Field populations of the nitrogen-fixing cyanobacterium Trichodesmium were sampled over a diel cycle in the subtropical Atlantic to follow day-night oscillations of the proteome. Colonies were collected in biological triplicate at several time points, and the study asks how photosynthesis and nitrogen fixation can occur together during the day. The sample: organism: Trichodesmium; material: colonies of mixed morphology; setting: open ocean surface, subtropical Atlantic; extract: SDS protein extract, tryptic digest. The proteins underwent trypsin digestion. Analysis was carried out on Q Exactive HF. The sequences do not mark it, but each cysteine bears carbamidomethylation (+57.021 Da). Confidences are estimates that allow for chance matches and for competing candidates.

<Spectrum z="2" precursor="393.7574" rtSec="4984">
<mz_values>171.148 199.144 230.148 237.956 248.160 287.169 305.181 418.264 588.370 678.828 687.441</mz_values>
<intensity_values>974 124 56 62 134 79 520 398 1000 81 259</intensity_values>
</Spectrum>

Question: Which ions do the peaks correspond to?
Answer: 171.15 = a2, 199.14 = b2, 230.15 = y2-18, 248.16 = y2, 287.17 = y3-18, 305.18 = y3, 418.26 = y4, 588.37 = y6, 687.44 = y7

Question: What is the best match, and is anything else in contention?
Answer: VVGILGTK (99%)